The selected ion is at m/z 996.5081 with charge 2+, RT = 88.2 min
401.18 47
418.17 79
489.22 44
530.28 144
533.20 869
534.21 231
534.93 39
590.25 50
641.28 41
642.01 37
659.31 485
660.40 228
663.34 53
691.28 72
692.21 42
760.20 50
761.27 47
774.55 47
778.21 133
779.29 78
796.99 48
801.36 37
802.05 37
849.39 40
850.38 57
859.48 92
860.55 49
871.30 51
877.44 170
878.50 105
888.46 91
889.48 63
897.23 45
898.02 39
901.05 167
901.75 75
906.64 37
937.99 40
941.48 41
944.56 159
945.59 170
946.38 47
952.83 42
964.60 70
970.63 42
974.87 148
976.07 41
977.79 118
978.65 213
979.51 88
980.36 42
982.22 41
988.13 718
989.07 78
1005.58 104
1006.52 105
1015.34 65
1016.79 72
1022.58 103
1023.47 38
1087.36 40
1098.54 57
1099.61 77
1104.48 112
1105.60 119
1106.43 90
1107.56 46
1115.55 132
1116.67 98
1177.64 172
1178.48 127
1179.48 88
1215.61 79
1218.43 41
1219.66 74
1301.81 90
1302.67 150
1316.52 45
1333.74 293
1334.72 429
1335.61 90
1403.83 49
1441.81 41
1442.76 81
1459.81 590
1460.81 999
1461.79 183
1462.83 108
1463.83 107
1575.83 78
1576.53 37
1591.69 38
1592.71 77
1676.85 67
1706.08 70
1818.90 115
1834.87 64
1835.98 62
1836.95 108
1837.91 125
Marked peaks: y4 530.28, y5 +E 659.31, y7 +ND 888.46, y9 +QV 1115.55, y11 +SV 1301.81, y13 +GT 1459.81, b2 +[+229.1629]-ST 418.17, b3 +N[+0.9840] 533.20, b4 +G 590.25, b5 +T 691.28, b6 +S 778.21, b7 +V 877.44, b8 +Q 1005.58, b9 +V 1104.48, b11 +ND 1333.74, b13 +EE 1591.69, y5-H2O 641.28, y7-NH3 871.30, y9-NH3 1098.54, y13-NH3 1442.76, b7-H2O 859.48, b11-NH3 1316.52, a5 663.34, a7 849.39, a14 1676.85, b3 isotope 534.21, y5 isotope 660.40, b5 isotope 692.21, b6 isotope 779.29, b7-H2O isotope 860.55, b7 isotope 878.50, y7 isotope 889.48, y9 isotope 1116.67
Best match: [+229.1629]-STN[+0.9840]GTSVQVNDEEILR - 0.99
PTMs: a TMT 6/10/11-plex tag on the N-terminus and deamidation on N3
Elemental formula: C79[13C]4H139N22[15N]O33
Calculated mass: 1991.0010 Da
Precursor error: +0.3 ppm
Intensity explained: 40%
Bond coverage: 11 of 15
Taxon: Paratrimastix pyriformis
Neutral mass: 1991.002 Da

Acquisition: The sample originates from Paratrimastix pyriformis. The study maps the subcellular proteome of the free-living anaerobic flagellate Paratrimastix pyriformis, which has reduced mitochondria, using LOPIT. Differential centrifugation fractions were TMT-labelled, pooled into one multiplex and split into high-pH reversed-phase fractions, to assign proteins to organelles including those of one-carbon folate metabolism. Recorded for this sample: material: cells; tmt channels: differential centrifugation subcellular fractions (LOPIT). The protein sample was treated with trypsin for digestion. Spectra from Orbitrap Fusion, fragmentation method CID. Low-resolution MS/MS; allow 0.5 m/z on fragment masses.